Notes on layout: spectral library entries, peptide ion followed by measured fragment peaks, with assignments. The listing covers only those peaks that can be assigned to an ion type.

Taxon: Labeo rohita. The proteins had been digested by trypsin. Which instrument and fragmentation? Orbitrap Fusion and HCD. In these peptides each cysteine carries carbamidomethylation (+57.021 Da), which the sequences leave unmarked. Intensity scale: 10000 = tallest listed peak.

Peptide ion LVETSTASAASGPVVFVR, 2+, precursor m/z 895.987
-----
175.118 Th / 912 y1
185.163 Th / 3210 a2
213.086 Th / 420 ET-H2O internal
213.158 Th / 2986 b2
229.117 Th / 413 VE internal
231.096 Th / 396 ET internal
242.112 Th / 325 SGP internal
274.185 Th / 645 y2
312.156 Th / 343 VET-H2O internal
330.164 Th / 425 VET internal
342.200 Th / 1284 b3
421.253 Th / 2104 y3
425.236 Th / 447 b4-H2O
443.247 Th / 906 b4
512.268 Th / 858 b5-H2O
520.322 Th / 724 y4
530.281 Th / 289 b5
613.316 Th / 594 b6-H2O
666.343 Th / 619 y14-NH3(2+)
684.351 Th / 639 b7-H2O
702.361 Th / 303 b7
716.440 Th / 1385 y6
771.382 Th / 361 b8-H2O
773.462 Th / 3889 y7
842.427 Th / 338 b9-H2O
860.492 Th / 5591 y8
931.528 Th / 6611 y9
1002.565 Th / 4727 y10
1071.587 Th / 373 y11-H2O
1089.596 Th / 10000 y11
1142.622 Th / 309 y12-H2O
1160.633 Th / 5273 y12
1261.678 Th / 3633 y13
1348.711 Th / 2554 y14
1449.758 Th / 1635 y15
1560.797 Th / 261 y16-H2O
1578.798 Th / 941 y16
-----
Chance of being right: 99%

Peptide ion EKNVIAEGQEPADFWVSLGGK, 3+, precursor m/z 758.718
-----
102.054 Th / 1610 a1
120.080 Th / 3394 F immonium
129.101 Th / 2469 y1-H2O
141.101 Th / 1439 PA-CO internal
147.111 Th / 1848 y1
159.091 Th / 2167 W immonium
169.096 Th / 1425 PA internal
186.086 Th / 1874 GQ internal
201.122 Th / 3203 SL internal
214.118 Th / 1321 NV internal
228.133 Th / 1196 LGG internal
240.132 Th / 1858 b2-H2O
258.143 Th / 1152 b2
261.154 Th / 3525 y3
284.122 Th / 3181 PAD internal
327.200 Th / 1204 NVI internal
453.243 Th / 1157 b4-H2O
461.269 Th / 5454 y5
471.256 Th / 1400 b4
560.336 Th / 3584 y6
566.328 Th / 1705 b5-H2O
584.331 Th / 1904 b5
588.803 Th / 3103 y11(2+)
589.301 Th / 3569 b11-H2O(2+)
682.311 Th / 1129 b13-H2O(2+)
746.411 Th / 4524 y7
784.405 Th / 2332 b7
893.477 Th / 3142 y8
898.431 Th / 1594 b16-H2O(2+)
969.488 Th / 1263 b9
1008.507 Th / 2625 y9
1009.501 Th / 2646 y9 iso1
1079.532 Th / 1938 y10
1080.529 Th / 2318 b10-H2O
1081.518 Th / 1536 b10-NH3
1098.534 Th / 1552 b10
1176.592 Th / 10000 y11
-----
Chance of being right: 99%

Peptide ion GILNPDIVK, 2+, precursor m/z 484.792
-----
129.101 Th / 1301 y1-H2O
130.085 Th / 680 y1-NH3
143.116 Th / 10000 a2
147.111 Th / 1202 y1
171.111 Th / 2191 b2
199.179 Th / 1505 IL-CO internal
200.137 Th / 580 LN-CO internal
212.101 Th / 714 NP internal
213.085 Th / 1700 PD internal
227.173 Th / 477 IL internal
228.132 Th / 2247 LN internal
229.154 Th / 581 y2-NH3
246.179 Th / 824 y2
284.195 Th / 373 b3
286.174 Th / 414 y5(2+)
326.168 Th / 2510 PDI internal
327.127 Th / 318 NPD internal
359.261 Th / 868 y3
425.235 Th / 1219 PDIV internal
440.209 Th / 1212 LNPD internal
474.289 Th / 336 y4
571.341 Th / 7231 y5
668.351 Th / 567 y6-NH3
685.382 Th / 3826 y6
798.464 Th / 4016 y7
-----
Chance of being right: 99%

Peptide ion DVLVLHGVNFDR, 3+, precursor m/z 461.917
-----
110.070 Th / 2109 H immonium
120.080 Th / 346 F immonium
158.091 Th / 157 y1-NH3
175.118 Th / 1536 y1
185.164 Th / 2100 VL-CO internal
187.106 Th / 10000 a2
195.086 Th / 394 HG internal
213.158 Th / 1417 VL internal
215.101 Th / 1400 b2
223.154 Th / 531 LH-CO internal
251.149 Th / 866 LH internal
308.169 Th / 215 LHG internal
328.184 Th / 153 b3
350.216 Th / 346 VLH internal
422.704 Th / 4360 y7(2+)
437.210 Th / 212 y3
479.246 Th / 1549 y8(2+)
528.780 Th / 590 y9(2+)
551.253 Th / 637 y4
585.321 Th / 1039 y10(2+)
650.321 Th / 591 y5
690.317 Th / 214 y6-NH3
707.342 Th / 5425 y6
844.399 Th / 2424 y7
957.481 Th / 1132 y8
-----
Chance of being right: 99%

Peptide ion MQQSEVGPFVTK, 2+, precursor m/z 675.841
-----
101.070 Th / 2869 Q immonium
102.055 Th / 1747 E immonium
104.052 Th / 5629 M immonium
120.080 Th / 5283 F immonium
129.101 Th / 8030 y1-H2O
130.085 Th / 2146 y1-NH3
147.112 Th / 5201 y1
243.078 Th / 2951 b2-NH3
248.159 Th / 3778 y2
260.104 Th / 9401 b2
347.227 Th / 2339 y3
388.161 Th / 2008 b3
591.350 Th / 2172 y5
648.367 Th / 10000 y6
747.429 Th / 3594 y7
963.503 Th / 7154 y9
1073.550 Th / 2339 y10-H2O
1074.530 Th / 6067 y10-NH3
1091.561 Th / 6140 y10
-----
Chance of being right: 99%